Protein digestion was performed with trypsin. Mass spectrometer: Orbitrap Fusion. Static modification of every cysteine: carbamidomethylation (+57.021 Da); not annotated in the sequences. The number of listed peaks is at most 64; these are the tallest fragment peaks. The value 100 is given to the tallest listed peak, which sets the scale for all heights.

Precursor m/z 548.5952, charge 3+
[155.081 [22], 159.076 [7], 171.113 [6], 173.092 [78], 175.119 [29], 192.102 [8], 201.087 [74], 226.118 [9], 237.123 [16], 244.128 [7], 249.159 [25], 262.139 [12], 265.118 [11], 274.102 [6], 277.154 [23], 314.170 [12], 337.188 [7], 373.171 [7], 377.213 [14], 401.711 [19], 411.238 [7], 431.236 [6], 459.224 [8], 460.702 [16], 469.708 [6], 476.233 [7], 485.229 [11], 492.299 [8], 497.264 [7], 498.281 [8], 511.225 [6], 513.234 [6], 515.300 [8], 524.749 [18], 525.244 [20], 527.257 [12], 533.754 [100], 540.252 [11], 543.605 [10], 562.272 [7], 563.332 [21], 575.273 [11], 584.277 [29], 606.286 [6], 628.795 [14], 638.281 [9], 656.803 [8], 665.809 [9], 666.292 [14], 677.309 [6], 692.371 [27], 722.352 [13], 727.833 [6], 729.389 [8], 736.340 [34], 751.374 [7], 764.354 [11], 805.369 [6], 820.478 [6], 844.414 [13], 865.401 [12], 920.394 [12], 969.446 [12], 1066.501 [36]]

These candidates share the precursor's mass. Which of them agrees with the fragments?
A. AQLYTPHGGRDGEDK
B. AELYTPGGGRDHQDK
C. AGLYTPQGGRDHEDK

The answer is AELYTPGGGRDHQDK, option B.

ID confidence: very high
Fragment ions:
| m/z | ion |
|---|---|
| 155.08 | int PG |
| 173.09 | a2 |
| 201.09 | b2 |
| 237.12 | int YT-CO |
| 244.13 | y2-H2O |
| 249.16 | int LY-CO |
| 262.14 | y2 |
| 265.12 | int YT |
| 277.15 | int LY |
| 314.17 | b3 |
| 373.17 | y3-NH3 |
| 459.22 | b4-H2O |
| 485.23 | y9++ |
| 524.75 | y10-H2O++ |
| 525.24 | y10-NH3++ |
| 527.26 | y4 |
| 533.75 | y10++ |
| 540.25 | int PGGGRD |
| 575.27 | y11-H2O++ |
| 584.28 | y11++ |
| 656.80 | y12-H2O++ |
| 665.81 | y12++ |
| 722.35 | y13++ |
| 969.45 | y9 |
| 1066.50 | y10 |